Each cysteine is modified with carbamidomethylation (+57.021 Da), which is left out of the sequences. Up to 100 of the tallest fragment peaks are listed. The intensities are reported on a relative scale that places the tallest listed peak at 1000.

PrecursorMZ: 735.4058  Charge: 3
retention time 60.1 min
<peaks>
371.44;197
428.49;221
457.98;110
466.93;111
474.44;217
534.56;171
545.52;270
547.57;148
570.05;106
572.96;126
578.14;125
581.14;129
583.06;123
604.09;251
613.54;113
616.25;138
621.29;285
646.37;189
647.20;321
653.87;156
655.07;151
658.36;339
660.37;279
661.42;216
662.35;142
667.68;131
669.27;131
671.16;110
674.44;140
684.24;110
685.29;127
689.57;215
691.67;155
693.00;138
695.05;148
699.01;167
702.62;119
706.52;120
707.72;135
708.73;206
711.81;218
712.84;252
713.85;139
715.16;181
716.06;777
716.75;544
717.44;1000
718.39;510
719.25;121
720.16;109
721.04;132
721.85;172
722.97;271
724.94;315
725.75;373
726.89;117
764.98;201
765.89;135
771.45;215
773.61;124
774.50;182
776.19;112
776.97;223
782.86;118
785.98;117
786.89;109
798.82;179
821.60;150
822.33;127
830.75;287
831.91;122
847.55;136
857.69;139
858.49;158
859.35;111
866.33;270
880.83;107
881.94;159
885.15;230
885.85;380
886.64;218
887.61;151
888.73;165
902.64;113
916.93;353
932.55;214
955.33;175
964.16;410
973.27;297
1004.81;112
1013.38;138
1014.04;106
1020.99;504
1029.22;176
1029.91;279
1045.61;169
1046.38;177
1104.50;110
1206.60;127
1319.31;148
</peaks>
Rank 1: LFKDELTEDDINLLATLIK (0.99)
PTMs: none | Elemental formula: C100H166N22O33 | Precursor error: -1.4 ppm | Bond coverage: 10 of 18 | From protein: Eukaryotic translation initiation factor 5B (28H13.240, Q586X2) | Organism: Trypanosoma brucei | Residues the ladder does not order: F2-T7, E8-D10
Annotated peaks: 474.44 (y4), 545.52 (y5), 658.36 (y6), 771.45 (y7), 885.85 (y8), 1046.38 (y18++), 847.55 (b7), 1206.60 (b10), 604.09 (b10++), 660.37 (b11++), 717.44 (b12++), 830.75 (b14++), 916.93 (b16++), 1029.91 (b18++)

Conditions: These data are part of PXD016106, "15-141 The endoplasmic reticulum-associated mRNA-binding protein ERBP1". The analysed material came from Trypanosoma brucei. Recorded for this sample: material: bloodstream-form cells, affinity-purified protein complexes; extract: tandem affinity purification eluate. Peptides were produced with trypsin as the protease. Instrument: LTQ Orbitrap; fragmentation: CID. Low-resolution MS/MS; allow 0.5 m/z on fragment masses.